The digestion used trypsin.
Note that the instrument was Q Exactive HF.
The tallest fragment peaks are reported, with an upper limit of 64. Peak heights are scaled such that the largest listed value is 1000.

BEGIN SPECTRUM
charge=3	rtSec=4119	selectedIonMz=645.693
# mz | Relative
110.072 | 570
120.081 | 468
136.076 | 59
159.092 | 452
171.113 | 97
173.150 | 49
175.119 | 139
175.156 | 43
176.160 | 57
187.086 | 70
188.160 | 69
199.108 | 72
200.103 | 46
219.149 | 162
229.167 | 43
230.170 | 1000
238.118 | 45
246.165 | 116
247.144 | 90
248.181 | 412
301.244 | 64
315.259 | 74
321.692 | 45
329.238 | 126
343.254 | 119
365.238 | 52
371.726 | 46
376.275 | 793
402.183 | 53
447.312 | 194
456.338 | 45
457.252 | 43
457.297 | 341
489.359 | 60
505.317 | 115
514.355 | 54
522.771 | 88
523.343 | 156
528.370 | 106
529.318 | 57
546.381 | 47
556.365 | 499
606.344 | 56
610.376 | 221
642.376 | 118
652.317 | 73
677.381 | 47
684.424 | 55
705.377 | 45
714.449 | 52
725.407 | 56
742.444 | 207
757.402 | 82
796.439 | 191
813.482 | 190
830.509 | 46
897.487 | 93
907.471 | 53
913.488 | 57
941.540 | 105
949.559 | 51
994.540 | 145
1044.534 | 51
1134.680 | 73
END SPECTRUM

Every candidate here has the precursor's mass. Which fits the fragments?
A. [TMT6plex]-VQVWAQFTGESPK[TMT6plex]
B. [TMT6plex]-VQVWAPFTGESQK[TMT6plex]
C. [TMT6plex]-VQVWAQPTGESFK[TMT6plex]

Answer: C
Matched fragment ions of the b and y series: 8 for A, 6 for B and 12 for C.

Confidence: 0.99
Peak annotations:
ion	m/z
Imm-F	120.08
Imm-W	159.09
PT-CO internal	171.11
PT internal	199.11
AQ internal	200.10
tag ion	230.17
a_1	301.24
b_1	329.24
y_1	376.28
b_2	457.30
y_2	523.34
a_3	528.37
b_3	556.37
y_3	610.38
a_4	714.45
b_4	742.44
y_5	796.44
b_5	813.48
y_6	897.49
b_6	941.54
y_7	994.54